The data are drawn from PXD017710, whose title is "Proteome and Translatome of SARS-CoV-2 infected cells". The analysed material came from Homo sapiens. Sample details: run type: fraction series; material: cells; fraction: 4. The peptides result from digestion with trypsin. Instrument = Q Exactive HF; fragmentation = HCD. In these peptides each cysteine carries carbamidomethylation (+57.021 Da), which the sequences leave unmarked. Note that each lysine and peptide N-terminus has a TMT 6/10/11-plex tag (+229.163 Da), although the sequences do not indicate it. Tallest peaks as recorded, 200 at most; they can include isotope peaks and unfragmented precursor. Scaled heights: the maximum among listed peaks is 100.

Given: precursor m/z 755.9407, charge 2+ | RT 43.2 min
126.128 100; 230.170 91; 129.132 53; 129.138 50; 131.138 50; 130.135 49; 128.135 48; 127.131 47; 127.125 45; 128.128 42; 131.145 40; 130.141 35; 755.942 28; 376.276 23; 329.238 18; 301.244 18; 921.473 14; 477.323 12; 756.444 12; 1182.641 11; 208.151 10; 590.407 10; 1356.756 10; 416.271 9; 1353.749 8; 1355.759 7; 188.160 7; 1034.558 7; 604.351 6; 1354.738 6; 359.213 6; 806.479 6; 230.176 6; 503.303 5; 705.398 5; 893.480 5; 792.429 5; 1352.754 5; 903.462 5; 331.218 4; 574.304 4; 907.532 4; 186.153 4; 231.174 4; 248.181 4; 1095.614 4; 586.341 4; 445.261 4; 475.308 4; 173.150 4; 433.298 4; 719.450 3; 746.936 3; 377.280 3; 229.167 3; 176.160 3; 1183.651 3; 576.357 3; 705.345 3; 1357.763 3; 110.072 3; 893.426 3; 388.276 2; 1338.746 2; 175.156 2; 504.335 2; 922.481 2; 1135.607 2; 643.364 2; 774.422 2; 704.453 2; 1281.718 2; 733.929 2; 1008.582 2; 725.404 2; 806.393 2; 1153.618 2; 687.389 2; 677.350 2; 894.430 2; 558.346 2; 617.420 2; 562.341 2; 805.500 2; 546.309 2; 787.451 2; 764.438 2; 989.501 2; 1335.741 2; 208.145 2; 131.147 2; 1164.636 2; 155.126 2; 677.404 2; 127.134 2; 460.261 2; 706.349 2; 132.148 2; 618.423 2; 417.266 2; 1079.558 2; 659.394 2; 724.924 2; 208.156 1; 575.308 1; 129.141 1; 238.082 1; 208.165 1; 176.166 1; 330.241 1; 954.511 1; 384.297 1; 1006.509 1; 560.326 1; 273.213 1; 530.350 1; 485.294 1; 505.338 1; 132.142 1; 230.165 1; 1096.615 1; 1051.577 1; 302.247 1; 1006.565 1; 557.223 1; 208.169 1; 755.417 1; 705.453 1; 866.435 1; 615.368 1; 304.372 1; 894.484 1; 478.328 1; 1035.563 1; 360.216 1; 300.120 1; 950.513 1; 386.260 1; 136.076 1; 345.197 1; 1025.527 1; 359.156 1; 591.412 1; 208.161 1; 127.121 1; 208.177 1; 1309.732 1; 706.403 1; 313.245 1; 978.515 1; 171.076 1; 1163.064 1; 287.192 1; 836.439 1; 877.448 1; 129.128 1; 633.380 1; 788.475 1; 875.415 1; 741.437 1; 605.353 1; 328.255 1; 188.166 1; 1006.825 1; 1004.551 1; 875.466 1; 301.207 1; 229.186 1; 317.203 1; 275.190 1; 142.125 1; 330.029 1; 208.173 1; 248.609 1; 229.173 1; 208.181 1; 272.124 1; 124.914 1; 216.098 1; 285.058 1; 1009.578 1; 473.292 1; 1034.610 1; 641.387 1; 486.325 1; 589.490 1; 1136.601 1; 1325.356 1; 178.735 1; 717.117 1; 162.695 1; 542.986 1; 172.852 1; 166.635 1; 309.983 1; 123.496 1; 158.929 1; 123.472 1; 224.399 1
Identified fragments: 376.276: y(1) +K, 477.323: y(2) +T, 590.407: y(3) +L, 719.450: y(4) +E, 806.479: y(5) +S, 907.532: y(6) +T, 1008.582: y(7) +T, 1095.614: y(8) +S, 1182.641: y(9) +S, 329.238: b(1) +V, 416.271: b(2) +S, 503.303: b(3) +S, 604.351: b(4) +T, 705.398: b(5) +T, 792.429: b(6) +S, 921.473: b(7) +E, 1034.558: b(8) +L, 1135.607: b(9) +T, 788.475: y(5)-18, 445.261: y(6)-18^2+, 1164.636: y(9)-18, 485.294: b(3)-18, 586.341: b(4)-18, 687.389: b(5)-18, 774.422: b(6)-18, 903.462: b(7)-18, 301.244: a(1), 388.276: a(2), 475.308: a(3), 576.357: a(4), 677.404: a(5), 764.438: a(6), 893.480: a(7), 1006.565: a(8), 746.936: parent-18^2+, 755.942: parent^2+, 230.170: whole tag, 126.128: tag reporter, 127.121: tag reporter, 127.125: tag reporter, 127.131: tag reporter, 127.134: tag reporter, 128.128: tag reporter, 128.135: tag reporter, 129.128: tag reporter, 129.132: tag reporter, 129.138: tag reporter, 129.141: tag reporter, 130.135: tag reporter, 130.141: tag reporter, 131.138: tag reporter, 131.145: tag reporter, 131.147: tag reporter, 132.142: tag reporter M+1, 132.148: tag reporter M+1, 231.174: whole tag M+1, 302.247: a(1) M+1, 330.241: b(1) M+1, 377.280: y(1) M+1, 478.328: y(2) M+1, 591.412: y(3) M+1, 605.353: b(4) M+1, 706.403: b(5) M+1, 756.444: parent^2+ M+1, 894.484: a(7) M+1, 922.481: b(7) M+1, 1009.578: y(7) M+1, 1035.563: b(8) M+1, 1096.615: y(8) M+1, 1136.601: b(9) M+1, 1183.651: y(9) M+1
Candidates, best first: {"VSSTTSELTK": "99%"}
Mods: only the fixed ones | Matched intensity: 79% | Bonds covered: 9 of 9 | Protein match: Golgin subfamily B member 1 (GOLGB1, Q14789) | Residues: 1325-1334 | Taxon: Homo sapiens | Precursor neutral mass: 1509.867 Da | Residues the ladder does not order: none
Likely interfering peptide: GGTLTQYEGK, charge 2, m/z 756.43; its peaks: 433.298: y(2), 558.346: b(4), 562.341: y(3), 659.394: b(5), 725.404: y(4), 787.451: b(6), 950.513: b(7), 954.511: y(6), 1079.558: b(8)